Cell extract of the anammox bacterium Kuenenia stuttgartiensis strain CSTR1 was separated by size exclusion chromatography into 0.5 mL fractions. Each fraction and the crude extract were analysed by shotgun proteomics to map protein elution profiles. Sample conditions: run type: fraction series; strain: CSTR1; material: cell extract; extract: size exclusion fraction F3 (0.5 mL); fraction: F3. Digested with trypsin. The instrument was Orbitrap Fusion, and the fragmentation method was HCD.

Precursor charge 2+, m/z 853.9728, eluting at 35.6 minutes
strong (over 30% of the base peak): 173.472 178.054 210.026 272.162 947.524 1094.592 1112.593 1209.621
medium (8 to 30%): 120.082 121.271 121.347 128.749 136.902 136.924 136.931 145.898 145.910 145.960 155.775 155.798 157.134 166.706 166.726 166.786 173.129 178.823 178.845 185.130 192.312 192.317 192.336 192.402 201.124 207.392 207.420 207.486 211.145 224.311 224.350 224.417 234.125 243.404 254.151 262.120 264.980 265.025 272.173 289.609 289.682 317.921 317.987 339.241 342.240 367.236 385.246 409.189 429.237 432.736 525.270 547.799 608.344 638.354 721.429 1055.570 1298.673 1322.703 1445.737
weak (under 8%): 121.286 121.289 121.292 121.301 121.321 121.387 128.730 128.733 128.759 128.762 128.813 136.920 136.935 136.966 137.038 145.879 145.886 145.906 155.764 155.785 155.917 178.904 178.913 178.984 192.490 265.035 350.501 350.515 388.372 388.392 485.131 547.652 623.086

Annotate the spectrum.
y5 = 608.344, y6 +I = 721.429, y8 +PE = 947.524, y9 +F = 1094.592, y9++ = 547.799, y10 +D = 1209.621, y11 +L = 1322.703, b2 +AL = 185.130, b3 +S = 272.162, b4 +L = 385.246, b3-H2O = 254.151, b4-H2O = 367.236, a2 = 157.134, int SLLD = 429.237, int PEINA = 525.270, int PEINAL = 638.354, imm. F = 120.082

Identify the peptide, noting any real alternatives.
ALSLLDFPEINALYK [0.99]

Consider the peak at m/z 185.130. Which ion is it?
The signal at m/z 185.130 is annotated b2: the first 2 residues (AL), charge 1+.

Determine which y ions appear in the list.
y5, y6, y8, y9, y10 and y11.

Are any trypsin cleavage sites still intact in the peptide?
No.

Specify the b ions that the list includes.
b2, b3 and b4.